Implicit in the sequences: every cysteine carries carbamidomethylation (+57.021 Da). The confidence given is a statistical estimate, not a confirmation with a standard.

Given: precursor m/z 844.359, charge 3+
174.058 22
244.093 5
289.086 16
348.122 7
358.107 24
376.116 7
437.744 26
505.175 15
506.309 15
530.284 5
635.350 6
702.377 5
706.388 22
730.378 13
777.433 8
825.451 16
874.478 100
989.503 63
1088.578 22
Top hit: [+42.0106]-MDSFGDNFDENEVDPAAEFLAR [fairly confident, 90%]
Molecular formula: C109H155N27O41S; Matched intensity: 90%; Bonds covered: 10 of 21; Residues the ladder does not order: F4-E12, F19-R22
Peak annotations: b1 174.058, EN internal 244.093, b2 289.086, a3 348.122, b3-H2O 358.107, b3 376.116, y8 2+ 437.744, b4-H2O 505.175, y4 506.309, y5 635.350, y6 706.388, y7 777.433, y8 874.478, y9 989.503, y10 1088.578

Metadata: Experimental condition: material: salivary glands (mature females); extract: soluble protein, trypsin digest. Digest: trypsin. Tandem mass spectra were obtained on Q Exactive Plus.